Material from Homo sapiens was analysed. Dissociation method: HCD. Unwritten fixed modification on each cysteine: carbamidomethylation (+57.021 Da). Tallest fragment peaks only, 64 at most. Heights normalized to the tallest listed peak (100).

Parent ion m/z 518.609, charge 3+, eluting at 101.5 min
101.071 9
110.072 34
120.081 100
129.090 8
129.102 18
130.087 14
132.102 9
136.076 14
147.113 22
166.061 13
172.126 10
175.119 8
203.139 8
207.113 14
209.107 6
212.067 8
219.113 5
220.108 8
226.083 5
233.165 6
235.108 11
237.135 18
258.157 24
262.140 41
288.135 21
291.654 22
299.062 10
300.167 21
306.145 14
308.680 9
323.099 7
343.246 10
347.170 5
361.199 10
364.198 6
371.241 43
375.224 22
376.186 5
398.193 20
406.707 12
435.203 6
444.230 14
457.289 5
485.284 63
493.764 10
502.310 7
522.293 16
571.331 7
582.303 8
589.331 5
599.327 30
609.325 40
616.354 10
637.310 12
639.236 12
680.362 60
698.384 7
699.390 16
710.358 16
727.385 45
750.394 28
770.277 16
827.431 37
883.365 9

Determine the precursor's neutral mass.
The m/z less the proton mass (1.00728), all multiplied by 3, is 1552.805 Da.

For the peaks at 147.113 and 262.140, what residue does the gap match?
The gap amounts to 115.027; the matching residue is aspartate (D) at residue mass 115.027.

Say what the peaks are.
147.113 -> y1, 262.140 -> y2, 375.224 -> y3, 522.293 -> y4, 609.325 -> y5, 680.362 -> y6, 827.431 -> y7, 258.157 -> b2, 371.241 -> b3, 485.284 -> b4, 599.327 -> b5, 300.167 -> b5 2+, 727.385 -> b6, 364.198 -> b6 2+, 129.102 -> y1-H2O, 130.087 -> y1-NH3, 582.303 -> b5-NH3, 291.654 -> b5-NH3 2+, 710.358 -> b6-NH3, 343.246 -> a3, 457.289 -> a4, 571.331 -> a5, 699.390 -> a6, 207.113 -> SF-CO internal, 219.113 -> FA internal, 235.108 -> SF internal, 288.135 -> FAS-H2O internal, 306.145 -> FAS internal, 347.170 -> QFA internal, 376.186 -> FID internal, 101.071 -> immonium Q, 120.081 -> immonium F

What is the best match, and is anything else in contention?
RTLNNQFASFIDK, 0.99

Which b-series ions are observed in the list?
b2, b3, b4, b5 and b6.

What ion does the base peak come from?
m/z 120.081 is labelled immonium F, which refers to the immonium ion of phenylalanine.

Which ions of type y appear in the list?
y1, y2, y3, y4, y5, y6 and y7.

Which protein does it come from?
Keratin, type II cytoskeletal 78 (KRT78, Q8N1N4), residues 116 to 128.